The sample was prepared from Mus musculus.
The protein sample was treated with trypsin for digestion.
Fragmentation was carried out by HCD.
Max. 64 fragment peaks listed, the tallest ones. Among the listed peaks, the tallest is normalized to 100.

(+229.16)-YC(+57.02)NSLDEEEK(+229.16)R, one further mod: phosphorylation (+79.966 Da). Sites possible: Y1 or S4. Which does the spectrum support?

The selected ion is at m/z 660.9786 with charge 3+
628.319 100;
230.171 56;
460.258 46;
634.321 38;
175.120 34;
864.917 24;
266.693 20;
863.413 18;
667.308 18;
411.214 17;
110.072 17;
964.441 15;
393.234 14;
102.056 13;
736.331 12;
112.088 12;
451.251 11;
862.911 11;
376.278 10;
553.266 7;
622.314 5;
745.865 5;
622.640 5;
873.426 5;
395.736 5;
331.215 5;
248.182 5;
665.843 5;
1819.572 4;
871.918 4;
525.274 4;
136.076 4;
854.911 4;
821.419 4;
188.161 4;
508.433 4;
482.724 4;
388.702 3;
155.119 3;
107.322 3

b1 at 393.234, b2 at 553.266 and b3 at 667.308: consistent with S4, not with Y1. The site of modification is S4; the peptide is (+229.16)-YC(+57.02)NS(+79.97)LDEEEK(+229.16)R.

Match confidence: very strong
Annotated peaks:
mz,ion
102.056,E immonium
112.088,R-NH3 immonium
136.076,Y immonium
175.120,y1
230.171,whole tag
266.693,y2^2+
331.215,y3^2+
393.234,b1
395.736,y4^2+
451.251,y5-H2O^2+
460.258,y5^2+
525.274,a2
553.266,b2
628.319,precursor-H3PO4^3+
665.843,y9-H3PO4^2+
667.308,b3
736.331,b4-H3PO4
745.865,y10-H3PO4^2+
964.441,b6-H3PO4